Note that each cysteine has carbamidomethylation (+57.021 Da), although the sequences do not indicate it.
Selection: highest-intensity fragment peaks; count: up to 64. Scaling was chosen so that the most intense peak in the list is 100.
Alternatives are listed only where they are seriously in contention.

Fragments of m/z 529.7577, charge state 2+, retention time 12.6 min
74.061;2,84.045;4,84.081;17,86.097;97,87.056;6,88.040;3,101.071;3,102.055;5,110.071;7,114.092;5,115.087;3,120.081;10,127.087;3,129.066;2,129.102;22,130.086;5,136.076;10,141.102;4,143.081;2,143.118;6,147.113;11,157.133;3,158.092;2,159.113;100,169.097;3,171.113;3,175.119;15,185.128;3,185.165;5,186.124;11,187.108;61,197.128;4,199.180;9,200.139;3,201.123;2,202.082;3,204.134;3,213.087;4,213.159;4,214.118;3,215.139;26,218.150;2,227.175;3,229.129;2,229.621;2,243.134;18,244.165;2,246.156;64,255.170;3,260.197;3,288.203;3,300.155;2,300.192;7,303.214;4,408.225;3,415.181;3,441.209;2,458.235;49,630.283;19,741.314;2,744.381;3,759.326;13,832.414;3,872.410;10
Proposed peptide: SVLEGDPDAR 90%
Modifications: none
Elemental formula: C43H71N13O18
Precursor error: -3.0 ppm
Intensity explained: 72%
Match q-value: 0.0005
Neutral mass: 1057.501 Da
Order not shown by the fragments: S1-V2, G5-D6, P7-D8
Interpreted peaks: [(84.045, "Imm-E-H2O"), (86.097, "Imm-L/I"), (88.040, "Imm-D"), (102.055, "Imm-E"), (158.092, "y1-NH3"), (159.113, "a2"), (169.097, "b2-H2O"), (175.119, "y1"), (185.165, "internal VL-CO"), (187.108, "b2"), (213.087, "internal DP"), (213.159, "internal VL"), (215.139, "internal LE-CO"), (229.129, "y2-NH3"), (243.134, "internal LE"), (246.156, "y2"), (300.155, "internal LEG"), (300.192, "b3"), (415.181, "internal LEGD"), (441.209, "y4-NH3"), (458.235, "y4"), (630.283, "y6"), (741.314, "y7-H2O"), (759.326, "y7"), (872.410, "y8")]

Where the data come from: Enzyme: trypsin. Which instrument and fragmentation? Q Exactive and HCD.